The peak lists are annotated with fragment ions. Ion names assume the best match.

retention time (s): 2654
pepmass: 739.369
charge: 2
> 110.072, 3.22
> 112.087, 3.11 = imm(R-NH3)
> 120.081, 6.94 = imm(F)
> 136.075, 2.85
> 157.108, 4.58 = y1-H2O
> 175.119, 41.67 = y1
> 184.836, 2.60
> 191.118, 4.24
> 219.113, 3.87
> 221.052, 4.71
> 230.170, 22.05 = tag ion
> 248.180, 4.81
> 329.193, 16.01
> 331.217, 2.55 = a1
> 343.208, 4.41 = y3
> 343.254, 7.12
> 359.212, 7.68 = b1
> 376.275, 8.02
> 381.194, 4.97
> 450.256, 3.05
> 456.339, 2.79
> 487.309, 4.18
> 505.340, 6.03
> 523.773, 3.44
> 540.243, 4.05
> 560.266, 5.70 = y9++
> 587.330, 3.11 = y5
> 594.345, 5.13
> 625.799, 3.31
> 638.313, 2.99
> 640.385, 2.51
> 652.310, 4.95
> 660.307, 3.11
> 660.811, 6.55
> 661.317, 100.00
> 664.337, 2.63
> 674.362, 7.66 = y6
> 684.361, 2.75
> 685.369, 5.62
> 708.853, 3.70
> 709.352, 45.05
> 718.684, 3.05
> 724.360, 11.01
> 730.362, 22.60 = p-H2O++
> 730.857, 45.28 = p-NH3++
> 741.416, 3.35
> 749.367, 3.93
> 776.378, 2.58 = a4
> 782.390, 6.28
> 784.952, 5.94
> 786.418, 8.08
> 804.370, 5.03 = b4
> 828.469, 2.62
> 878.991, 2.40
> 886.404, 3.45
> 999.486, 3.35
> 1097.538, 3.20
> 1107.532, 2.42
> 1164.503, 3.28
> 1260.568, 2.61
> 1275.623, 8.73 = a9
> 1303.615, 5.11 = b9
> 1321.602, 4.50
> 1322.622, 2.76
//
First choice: [+229.1629]-EFFESPFPAR + a sodium ion in place of a proton (+21.982 Da) (site open) (prob. 90%)
Measured neutral mass: 1476.723 Da

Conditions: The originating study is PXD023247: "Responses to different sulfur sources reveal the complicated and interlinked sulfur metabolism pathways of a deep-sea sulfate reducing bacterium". Organism: Oceanidesulfovibrio marinus. Recorded for this sample: run type: fraction series; strain: CS1; material: cells. Proteins were digested with trypsin. Which instrument and fragmentation? Q Exactive Plus and HCD.